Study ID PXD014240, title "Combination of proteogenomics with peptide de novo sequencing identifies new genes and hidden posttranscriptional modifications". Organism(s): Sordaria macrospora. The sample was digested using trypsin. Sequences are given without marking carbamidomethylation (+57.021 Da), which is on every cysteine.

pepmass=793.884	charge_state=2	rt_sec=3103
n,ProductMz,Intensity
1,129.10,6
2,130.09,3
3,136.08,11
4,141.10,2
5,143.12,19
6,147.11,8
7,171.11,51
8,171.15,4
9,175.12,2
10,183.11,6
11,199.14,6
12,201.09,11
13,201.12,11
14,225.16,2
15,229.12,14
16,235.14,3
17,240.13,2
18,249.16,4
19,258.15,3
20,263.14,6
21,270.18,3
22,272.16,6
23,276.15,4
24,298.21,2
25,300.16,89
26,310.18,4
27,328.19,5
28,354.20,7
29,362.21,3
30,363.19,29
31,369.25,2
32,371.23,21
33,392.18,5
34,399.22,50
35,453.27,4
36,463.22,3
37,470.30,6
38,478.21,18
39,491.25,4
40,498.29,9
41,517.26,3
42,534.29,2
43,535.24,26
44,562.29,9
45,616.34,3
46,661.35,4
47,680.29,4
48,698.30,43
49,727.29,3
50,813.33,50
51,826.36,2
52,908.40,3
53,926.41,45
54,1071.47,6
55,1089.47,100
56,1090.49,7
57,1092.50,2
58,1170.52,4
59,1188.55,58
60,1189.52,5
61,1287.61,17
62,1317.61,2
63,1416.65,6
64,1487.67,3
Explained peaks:
147.11,y1
276.15,y2
363.19,y3
478.21,y4
535.24,y5
698.30,y6
813.33,y7
926.41,y8
1089.47,y9
1188.55,y10
1287.61,y11
1416.65,y12
171.11,b2
300.16,b3
399.22,b4
498.29,b5
661.35,b6
129.10,y1-H2O
130.09,y1-NH3
258.15,y2-H2O
680.29,y6-H2O
908.40,y8-H2O
1071.47,y9-H2O
1170.52,y10-H2O
143.12,a2
272.16,a3
371.23,a4
470.30,a5
171.15,internal VV-CO
199.14,internal VV
201.09,internal AE
201.12,internal EV-CO
229.12,internal EV
235.14,internal VY-CO
263.14,internal VY
310.18,internal EVV-H2O
328.19,internal EVV
362.21,internal VVY
392.18,internal YID
491.25,internal EVVY
136.08,imm(Y)
Best hit: VAEVVYIDYGN(+0.98)SEK [99%]
Modifications: deamidation on N11; Elemental formula: C71H107N15O26; Theoretical neutral mass: 1585.7512 Da; Share of listed intensity explained: 91%; Residues the ladder does not order: V1-A2